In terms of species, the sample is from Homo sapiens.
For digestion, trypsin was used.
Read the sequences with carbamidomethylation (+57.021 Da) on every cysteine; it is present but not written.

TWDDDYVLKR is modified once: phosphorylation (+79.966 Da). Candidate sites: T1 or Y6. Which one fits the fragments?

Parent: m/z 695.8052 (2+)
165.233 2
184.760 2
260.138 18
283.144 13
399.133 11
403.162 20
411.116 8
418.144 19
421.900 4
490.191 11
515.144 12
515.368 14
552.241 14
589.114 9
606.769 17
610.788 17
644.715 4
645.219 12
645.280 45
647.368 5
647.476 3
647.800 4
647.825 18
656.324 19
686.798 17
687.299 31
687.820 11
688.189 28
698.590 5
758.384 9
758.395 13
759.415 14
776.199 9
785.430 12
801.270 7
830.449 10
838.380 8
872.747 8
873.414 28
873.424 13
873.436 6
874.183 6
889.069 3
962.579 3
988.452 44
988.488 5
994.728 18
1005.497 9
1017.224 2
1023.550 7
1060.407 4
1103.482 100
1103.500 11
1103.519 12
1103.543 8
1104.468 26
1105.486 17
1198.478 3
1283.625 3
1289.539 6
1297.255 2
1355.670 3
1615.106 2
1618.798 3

The location is Y6: TWDDDY[Phospho]VLKR. Checked against y9²⁺ at 645.280, y7 at 988.452 and y8 at 1103.482: Y6 fits, no fit for T1.

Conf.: very strong, 99%
Annotation: y4 at 515.368 | y5 +Y[Phospho] at 758.395 | y6 +D at 873.424 | y7 +D at 988.452 | y8 +D at 1103.482 | y8²⁺ at 552.241 | y9 +W at 1289.539 | y9²⁺ at 645.280 | b3 +TWD at 403.162 | b9-H2O at 1198.478 | a2 at 260.138 | precursor-H2O²⁺ at 686.798 | precursor-NH3²⁺ at 687.299